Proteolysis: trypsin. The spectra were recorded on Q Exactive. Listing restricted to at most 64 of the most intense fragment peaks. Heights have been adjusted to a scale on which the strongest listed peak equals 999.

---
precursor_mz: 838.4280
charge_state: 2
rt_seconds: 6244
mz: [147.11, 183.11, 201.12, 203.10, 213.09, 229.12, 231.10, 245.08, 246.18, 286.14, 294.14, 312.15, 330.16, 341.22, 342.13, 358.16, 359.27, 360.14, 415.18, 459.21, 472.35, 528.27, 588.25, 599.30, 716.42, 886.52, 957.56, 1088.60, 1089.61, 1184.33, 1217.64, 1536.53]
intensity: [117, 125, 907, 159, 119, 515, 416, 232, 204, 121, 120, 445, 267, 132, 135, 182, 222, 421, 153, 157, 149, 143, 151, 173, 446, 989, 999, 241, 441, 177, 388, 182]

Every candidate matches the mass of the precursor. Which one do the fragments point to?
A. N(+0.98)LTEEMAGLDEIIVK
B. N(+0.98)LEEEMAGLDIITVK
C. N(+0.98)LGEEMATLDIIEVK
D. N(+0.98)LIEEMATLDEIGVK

The answer is A, N(+0.98)LTEEMAGLDEIIVK. The number of matched b and y ions is 13 for A, 4 for B, 6 for C and 3 for D.

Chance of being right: 98%
Peak assignments:
147.11: y1
201.12: a2
203.10: int TE-CO
213.09: int TE-H2O
229.12: b2
231.10: int TE
245.08: int DE
246.18: y2
286.14: int GLD
312.15: b3-H2O
330.16: b3
342.13: int TEE-H2O
358.16: int LDE
359.27: y3
360.14: int TEE
415.18: int GLDE
459.21: b4
472.35: y4
588.25: b5
716.42: y6
886.52: y8
957.56: y9
1088.60: y10
1217.64: y11